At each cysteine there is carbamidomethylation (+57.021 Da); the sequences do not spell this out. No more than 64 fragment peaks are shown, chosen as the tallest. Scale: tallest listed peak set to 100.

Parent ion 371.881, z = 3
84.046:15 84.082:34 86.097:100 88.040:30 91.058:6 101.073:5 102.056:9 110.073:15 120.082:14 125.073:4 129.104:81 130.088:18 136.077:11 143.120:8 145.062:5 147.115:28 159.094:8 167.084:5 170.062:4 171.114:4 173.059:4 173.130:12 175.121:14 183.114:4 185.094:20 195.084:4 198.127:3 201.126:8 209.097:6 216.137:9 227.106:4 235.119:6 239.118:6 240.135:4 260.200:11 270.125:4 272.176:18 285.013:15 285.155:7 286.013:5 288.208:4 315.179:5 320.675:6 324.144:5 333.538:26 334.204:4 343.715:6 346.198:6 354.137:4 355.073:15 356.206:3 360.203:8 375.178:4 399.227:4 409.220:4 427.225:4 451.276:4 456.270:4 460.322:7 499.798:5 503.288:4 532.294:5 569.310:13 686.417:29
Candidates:
1. DPSKPESILK (confidence 99%)
Modified residues: none; Theoretical neutral mass: 1112.6077 Da; Bonds covered: 7 of 9; Taxon: Homo sapiens; Observed mass: 1112.621 Da; Peptide ends: one end was not made by the enzyme; Order not shown by the fragments: P5-E6, S7-I8
Ions assigned:
147.115 → y1
260.200 → y2
460.322 → y4
686.417 → y6
343.715 → y6++
272.176 → y7+++
451.276 → y8++
499.798 → y9++
333.538 → y9+++
129.104 → y1-H2O
130.088 → y1-NH3
88.040 → a1
185.094 → a2
427.225 → int. PESI
84.046 → immonium E-H2O
84.082 → immonium K-NH3
86.097 → immonium L/I
102.056 → immonium E

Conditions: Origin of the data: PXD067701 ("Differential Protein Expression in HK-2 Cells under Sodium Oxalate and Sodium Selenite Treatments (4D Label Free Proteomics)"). The sample analysed here came from Homo sapiens. Human proximal tubular HK-2 cells were exposed to sodium oxalate (with sodium selenite also studied) to investigate oxalate-induced injury and ferroptosis by label-free proteomics. These runs hold untreated HK-2 cells and sodium oxalate-treated cells, three replicates each. The sample: strain: HK-2; material: cells; treatment: sodium oxalate. The peptides result from digestion with trypsin. Note that the data were acquired on Q Exactive with HCD fragmentation.